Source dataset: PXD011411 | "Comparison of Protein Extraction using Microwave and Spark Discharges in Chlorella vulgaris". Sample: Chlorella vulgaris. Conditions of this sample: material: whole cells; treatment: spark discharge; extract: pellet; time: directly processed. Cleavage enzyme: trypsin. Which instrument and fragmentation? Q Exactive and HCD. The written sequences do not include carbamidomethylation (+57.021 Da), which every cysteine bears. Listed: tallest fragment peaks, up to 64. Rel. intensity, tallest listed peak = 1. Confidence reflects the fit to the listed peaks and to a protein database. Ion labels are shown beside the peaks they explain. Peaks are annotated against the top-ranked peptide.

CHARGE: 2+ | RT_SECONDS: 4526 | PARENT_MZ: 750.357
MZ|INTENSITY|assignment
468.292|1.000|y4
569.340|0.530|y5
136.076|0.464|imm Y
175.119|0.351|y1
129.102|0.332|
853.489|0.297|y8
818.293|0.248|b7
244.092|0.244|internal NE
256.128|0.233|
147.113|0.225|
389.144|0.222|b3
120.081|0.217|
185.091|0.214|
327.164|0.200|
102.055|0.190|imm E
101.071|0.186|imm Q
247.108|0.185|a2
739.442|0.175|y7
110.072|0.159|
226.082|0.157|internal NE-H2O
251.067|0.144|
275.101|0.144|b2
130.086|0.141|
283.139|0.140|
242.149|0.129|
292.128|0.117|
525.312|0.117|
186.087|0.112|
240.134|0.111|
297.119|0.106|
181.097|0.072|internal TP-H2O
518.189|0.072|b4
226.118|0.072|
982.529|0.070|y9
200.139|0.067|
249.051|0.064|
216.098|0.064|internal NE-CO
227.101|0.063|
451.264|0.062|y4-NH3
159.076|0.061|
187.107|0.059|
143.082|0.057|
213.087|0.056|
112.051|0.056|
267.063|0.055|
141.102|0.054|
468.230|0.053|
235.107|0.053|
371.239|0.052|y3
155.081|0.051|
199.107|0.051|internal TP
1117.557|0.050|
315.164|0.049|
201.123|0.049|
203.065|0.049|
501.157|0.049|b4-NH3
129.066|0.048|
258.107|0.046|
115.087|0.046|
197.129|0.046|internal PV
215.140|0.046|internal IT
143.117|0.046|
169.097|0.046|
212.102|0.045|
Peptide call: (-17.03)-QYNEENGITPPVR [0.99]
Elemental formula: C65H98N18O23; Share of listed intensity explained: 55%; Bonds covered: 10 of 12; Species: Chlorella vulgaris; Order taken from the database: Q1-Y2, P11-V12